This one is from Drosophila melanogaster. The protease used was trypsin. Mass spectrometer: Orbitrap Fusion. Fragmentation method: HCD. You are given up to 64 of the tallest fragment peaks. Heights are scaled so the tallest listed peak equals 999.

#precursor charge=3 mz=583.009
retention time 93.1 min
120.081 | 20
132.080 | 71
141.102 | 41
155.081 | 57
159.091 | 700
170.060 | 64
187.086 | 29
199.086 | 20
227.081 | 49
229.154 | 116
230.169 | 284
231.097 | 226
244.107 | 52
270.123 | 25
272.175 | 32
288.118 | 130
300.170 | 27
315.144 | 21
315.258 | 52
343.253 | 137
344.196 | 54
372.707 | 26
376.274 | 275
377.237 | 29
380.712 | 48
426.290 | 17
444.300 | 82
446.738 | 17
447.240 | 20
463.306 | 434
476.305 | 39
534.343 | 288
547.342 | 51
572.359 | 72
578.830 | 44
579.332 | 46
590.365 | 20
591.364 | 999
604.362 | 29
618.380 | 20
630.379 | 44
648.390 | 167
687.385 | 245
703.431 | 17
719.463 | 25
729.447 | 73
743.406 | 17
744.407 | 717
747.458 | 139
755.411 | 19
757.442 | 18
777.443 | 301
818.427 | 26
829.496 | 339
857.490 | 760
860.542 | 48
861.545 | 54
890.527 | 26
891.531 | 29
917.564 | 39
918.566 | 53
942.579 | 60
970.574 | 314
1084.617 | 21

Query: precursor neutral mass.
From (m/z − 1.00728) × 3 we get 1746.005 Da.

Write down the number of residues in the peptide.
Peptide length = 12 residues.

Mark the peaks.
| m/z | ion |
|---|---|
| 376.274 | y1 +K(+229.16) |
| 463.306 | y2 +S |
| 534.343 | y3 +A |
| 591.364 | y4 +G |
| 777.443 | y5 +W |
| 890.527 | y6 +L |
| 343.253 | b1 +(+229.16)-I |
| 444.300 | b2 +T |
| 572.359 | b3 +Q |
| 687.385 | b4 +D |
| 744.407 | b5 +G |
| 857.490 | b6 +L |
| 970.574 | b7 +L |
| 380.712 | y5-NH3 2+ |
| 579.332 | y9-H2O 2+ |
| 426.290 | b2-H2O |
| 315.258 | a1 |
| 829.496 | a6 |
| 942.579 | a7 |
| 244.107 | internal-WG |
| 272.175 | internal-LW-CO |
| 300.170 | internal-LW |
| 315.144 | internal-WGA |
| 159.091 | imm(W) |
| 230.169 | cleaved tag |
| 891.531 | y6 isotope |

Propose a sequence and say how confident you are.
(+229.16)-ITQDGLLWGASK(+229.16) (99%)

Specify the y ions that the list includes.
y1, y2, y3, y4, y5 and y6.